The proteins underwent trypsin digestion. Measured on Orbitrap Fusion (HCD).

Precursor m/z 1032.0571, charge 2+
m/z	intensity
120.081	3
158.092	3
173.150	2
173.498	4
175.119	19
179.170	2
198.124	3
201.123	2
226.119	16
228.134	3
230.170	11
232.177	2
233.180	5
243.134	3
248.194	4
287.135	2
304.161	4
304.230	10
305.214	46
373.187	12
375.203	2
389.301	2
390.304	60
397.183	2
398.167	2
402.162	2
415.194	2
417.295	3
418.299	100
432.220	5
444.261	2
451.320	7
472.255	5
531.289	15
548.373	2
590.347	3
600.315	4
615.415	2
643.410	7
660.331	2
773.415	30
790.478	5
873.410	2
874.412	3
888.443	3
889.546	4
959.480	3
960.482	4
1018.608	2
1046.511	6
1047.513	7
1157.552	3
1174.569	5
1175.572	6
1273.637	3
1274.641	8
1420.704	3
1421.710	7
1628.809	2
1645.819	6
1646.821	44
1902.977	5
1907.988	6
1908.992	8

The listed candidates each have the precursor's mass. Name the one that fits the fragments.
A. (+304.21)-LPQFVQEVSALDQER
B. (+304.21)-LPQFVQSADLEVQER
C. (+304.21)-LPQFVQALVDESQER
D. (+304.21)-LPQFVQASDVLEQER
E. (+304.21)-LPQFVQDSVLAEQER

B
Matching b and y ions: 13 for A, 17 for B, 12 for C, 14 for D and 12 for E.

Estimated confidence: 0.99
Fragment annotation: 120.081 immonium F; 158.092 y1-NH3; 175.119 y1; 198.124 internal PQ-CO; 226.119 internal PQ; 228.134 internal VQ; 243.134 internal LE; 287.135 y2-NH3; 304.161 y2; 305.214 cleaved tag; 373.187 internal PQF; 375.203 internal QFV; 390.304 a1; 402.162 internal QSAD; 415.194 y3-NH3; 418.299 b1; 432.220 y3; 472.255 internal PQFV; 531.289 y4; 600.315 internal PQFVQ; 615.415 a3; 643.410 b3; 660.331 y5; 773.415 y6; 790.478 b4; 888.443 y7; 889.546 b5; 959.480 y8; 1046.511 y9; 1047.513 y9 isotope; 1157.552 y10-NH3; 1174.569 y10; 1175.572 y10 isotope; 1273.637 y11; 1420.704 y12; 1645.819 y14